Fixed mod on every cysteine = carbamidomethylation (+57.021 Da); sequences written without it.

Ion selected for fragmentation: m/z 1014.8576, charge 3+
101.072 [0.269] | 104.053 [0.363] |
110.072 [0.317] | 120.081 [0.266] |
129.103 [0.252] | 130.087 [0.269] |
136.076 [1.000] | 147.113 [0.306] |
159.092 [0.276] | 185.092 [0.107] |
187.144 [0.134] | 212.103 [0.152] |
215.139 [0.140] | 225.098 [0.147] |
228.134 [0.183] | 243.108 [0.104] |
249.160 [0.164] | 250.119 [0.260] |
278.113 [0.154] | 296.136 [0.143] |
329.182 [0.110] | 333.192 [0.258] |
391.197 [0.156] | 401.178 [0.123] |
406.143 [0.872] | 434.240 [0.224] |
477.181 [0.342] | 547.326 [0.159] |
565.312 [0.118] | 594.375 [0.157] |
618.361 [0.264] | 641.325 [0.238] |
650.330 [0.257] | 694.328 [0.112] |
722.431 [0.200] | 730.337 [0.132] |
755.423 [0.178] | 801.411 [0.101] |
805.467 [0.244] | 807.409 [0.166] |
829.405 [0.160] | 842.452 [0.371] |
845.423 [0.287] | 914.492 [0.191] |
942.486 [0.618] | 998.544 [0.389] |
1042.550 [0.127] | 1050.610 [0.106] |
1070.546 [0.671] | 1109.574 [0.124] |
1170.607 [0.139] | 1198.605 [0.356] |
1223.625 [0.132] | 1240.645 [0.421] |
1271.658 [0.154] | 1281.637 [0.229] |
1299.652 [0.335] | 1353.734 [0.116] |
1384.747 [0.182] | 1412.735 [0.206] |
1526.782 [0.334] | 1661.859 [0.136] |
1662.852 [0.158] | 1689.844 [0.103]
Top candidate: (-17.03)-QYMAPRVLQQTLNYINQGVSHALTWK
Chance of being right: 99%
Modifications: cyclisation to pyroglutamate on the N-terminus | Molecular formula: C138H212N38O38S | Mass error: -1.2 ppm | Explained intensity: 91% | Bonds covered: 21 of 25 | Source protein: Importin-7 (IPO7, O95373) | Protein's organism: Homo sapiens | Order not fixed by the main ion series: Q1-Y2, P5-R6, N16-Q17, G18-V19
Identified fragments: 136.076 = Y immonium | 406.143 = b3 | 1070.546 = b9 | 942.486 = b8 | 1240.645 = y11 | 998.544 = y9 | 842.452 = y7 | 104.053 = M immonium | 1198.605 = b10 | 477.181 = b4 | 1299.652 = b11 | 1526.782 = b13 | 110.072 = H immonium | 147.113 = y1 | 845.423 = b14²⁺ | 159.092 = W immonium | 101.072 = Q immonium | 130.087 = y1-NH3 | 618.361 = y5 | 250.119 = internal-NY-CO | 333.192 = y2 | 650.330 = b11²⁺ | 129.103 = y1-H2O | 641.325 = b11-H2O²⁺ | 1281.637 = b11-H2O | 434.240 = y3 | 1412.735 = b12 | 722.431 = internal-PRVLQQ | 914.492 = a8 | 228.134 = internal-LN | 1384.747 = y24²⁺ | 755.423 = y6 | 807.409 = y14-NH3²⁺ | 829.405 = b7 | 547.326 = y4 | 1662.852 = a14 iso1 | 594.375 = internal-PRVLQ | 391.197 = internal-LNY | 278.113 = internal-NY | 1271.658 = a11 | 225.098 = internal-SH | 296.136 = internal-SHA | 215.139 = internal-TL | 1170.607 = a10 | 1661.859 = a14 | 187.144 = internal-TL-CO | 1223.625 = y11-NH3 | 730.337 = b6 | 1042.550 = a9 | 1109.574 = y10-NH3 | 1353.734 = y12 | 329.182 = internal-TLN | 243.108 = internal-NQ | 1689.844 = b14 | 801.411 = a7

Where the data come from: The sample was taken from Homo sapiens. The study develops a proteomic method to map SUMO2 modification sites on a proteome-wide scale. Human cells expressing 6His-tagged SUMO2 with a T90K mutation were used; SUMO2-conjugated proteins were purified and digested, and diGly-lysine remnant peptides were immunoprecipitated and analysed by LC-MS/MS, with heat shock among the conditions. Sample details: material: cells; method: Q Exactive LC-MS/MS. The method of fragmentation was HCD.